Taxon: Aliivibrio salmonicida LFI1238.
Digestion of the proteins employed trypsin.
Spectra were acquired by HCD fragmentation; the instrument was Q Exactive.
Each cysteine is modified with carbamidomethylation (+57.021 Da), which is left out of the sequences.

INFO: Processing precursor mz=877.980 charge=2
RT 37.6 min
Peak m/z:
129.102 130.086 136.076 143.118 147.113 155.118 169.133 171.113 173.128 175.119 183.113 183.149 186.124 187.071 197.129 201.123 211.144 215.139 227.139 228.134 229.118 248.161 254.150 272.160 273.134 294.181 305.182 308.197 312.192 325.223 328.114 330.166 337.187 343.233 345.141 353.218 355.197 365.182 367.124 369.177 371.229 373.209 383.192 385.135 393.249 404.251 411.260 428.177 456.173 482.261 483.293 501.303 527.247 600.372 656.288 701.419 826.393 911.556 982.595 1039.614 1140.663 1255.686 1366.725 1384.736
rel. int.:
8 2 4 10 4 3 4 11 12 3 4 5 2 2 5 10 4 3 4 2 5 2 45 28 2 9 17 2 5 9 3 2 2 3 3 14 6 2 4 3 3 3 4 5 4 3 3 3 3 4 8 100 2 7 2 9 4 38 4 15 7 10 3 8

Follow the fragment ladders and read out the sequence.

A precursor at m/z 877.980 with charge 2+ means a neutral mass of 1753.945 Da.

y ladder from the C-terminus, baseline water + proton = 19.018:
y1 147.113: +128.095 = K
y2 248.161: +101.048 = T
y3 305.182: +57.021 = G
y4 404.251: +99.069 = V
y5 501.303: +97.052 = P
y6 600.372: +99.069 = V
y7 701.419: +101.047 = T
y9 911.556: +210.137 = a gap, perhaps L/I + P
y10 982.595: +71.039 = A
y11 1039.614: +57.019 = G
y12 1140.663: +101.049 = T
y13 1255.686: +115.023 = maybe D
y14 1384.736: +129.050 = E
From the last y ion to the intact peptide (MH+): 370.22 = an unread stretch

b fragments, read from the N-terminus, starting with one proton (1.007):
b2 171.113: +170.106 = a gap, perhaps A + V, or G + L/I
b3 272.160: +101.047 = T
b4 371.229: +99.069 = V

These steps get as far as <170.106>TVE<115.023>TGA<210.137>TVPVGTK, leaving the gaps open.

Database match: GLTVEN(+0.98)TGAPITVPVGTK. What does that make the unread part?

GL weighs 170.106, for the gap of 170.106.
N(+0.98) weighs 115.027, for the gap of 115.023.
PI weighs 210.137, for the gap of 210.137.
Total: 1753.946 Da calculated, 1753.945 Da from the precursor.

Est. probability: 0.99
What each peak is: 501.303 [y5]; 254.150 [b3-H2O]; 911.556 [y9]; 272.160 [b3]; 305.182 [y3]; 1039.614 [y11]; 353.218 [b4-H2O]; 173.128 [internal-TV-CO]; 171.113 [b2]; 1255.686 [y13]; 201.123 [internal-TV]; 143.118 [a2]; 701.419 [y7]; 294.181 [internal-PIT-H2O]; 483.293 [y5-H2O]; 1384.736 [y14]; 129.102 [y1-H2O]; 600.372 [y6]; 1140.663 [y12]; 355.197 [internal-PVGT]; 197.129 [internal-VP]; 183.149 [internal-PI-CO]; 312.192 [internal-PIT]; 229.118 [internal-VE]; 147.113 [y1]; 169.133 [internal-VP-CO]; 982.595 [y10]; 482.261 [b5-H2O]; 183.113 [internal-TV-H2O]; 826.393 [b9-H2O]; 211.144 [internal-PI]; 411.260 [internal-PITV]; 371.229 [b4]; 343.233 [a4]; 215.139 [internal-LT]; 404.251 [y4]; 1366.725 [y14-H2O]; 345.141 [internal-N(+0.98)TGA]; 330.166 [internal-TVE]; 130.086 [y1-NH3]; 248.161 [y2]